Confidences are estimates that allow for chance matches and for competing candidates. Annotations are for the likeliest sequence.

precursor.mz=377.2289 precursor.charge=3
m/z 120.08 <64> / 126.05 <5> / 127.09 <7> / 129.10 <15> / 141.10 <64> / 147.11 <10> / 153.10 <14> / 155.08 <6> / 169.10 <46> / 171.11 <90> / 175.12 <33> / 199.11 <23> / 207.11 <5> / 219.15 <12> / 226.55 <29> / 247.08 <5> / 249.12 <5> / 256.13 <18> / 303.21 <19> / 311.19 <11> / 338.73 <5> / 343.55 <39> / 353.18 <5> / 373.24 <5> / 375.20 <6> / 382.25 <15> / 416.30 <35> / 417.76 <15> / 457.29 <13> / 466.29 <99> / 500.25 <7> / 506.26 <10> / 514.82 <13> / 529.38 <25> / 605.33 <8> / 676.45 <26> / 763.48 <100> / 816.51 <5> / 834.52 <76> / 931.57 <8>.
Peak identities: 175.12 -> y1 +R, 303.21 -> y2 +K, 416.30 -> y3 +L, 529.38 -> y4 +L, 676.45 -> y5 +F, 338.73 -> y5++, 763.48 -> y6 +S, 382.25 -> y6++, 834.52 -> y7 +A, 417.76 -> y7++, 931.57 -> y8 +P, 466.29 -> y8++, 311.19 -> y8+++, 514.82 -> y9++ +P, 343.55 -> y9+++, 199.11 -> b2 +TP, 373.24 -> y6-H2O++, 816.51 -> y7-H2O, 457.29 -> y8-H2O++, 171.11 -> a2, 141.10 -> internal PA-CO, 169.10 -> internal PA, 256.13 -> internal PAS, 353.18 -> internal PPAS, 500.25 -> internal PPASF, 120.08 -> imm. F
What it could be: {"TPPASFLLKR": "99%"}
Mods: none; Theoretical neutral mass: 1128.6655 Da; Cleavages seen: 9 of 9; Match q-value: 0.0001; From protein: Large ribosomal subunit protein uL11 (rplK, H9UCM7); Position in protein: 72-81; Precursor neutral mass: 1128.665 Da

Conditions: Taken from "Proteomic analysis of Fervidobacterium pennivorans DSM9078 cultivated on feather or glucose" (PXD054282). Sample organism: Fervidobacterium pennivorans DSM 9078. Proteins were extracted by bead-beating, briefly run into SDS-PAGE as a single band, alkylated and digested with trypsin. Peptides were analysed on an Orbitrap Exploris 480 in data-dependent mode and quantified by spectral counting. Sample details: strain: DSM 9078; genome: CP003260. Proteolysis: trypsin. Tandem mass spectra were obtained on Orbitrap Exploris 480.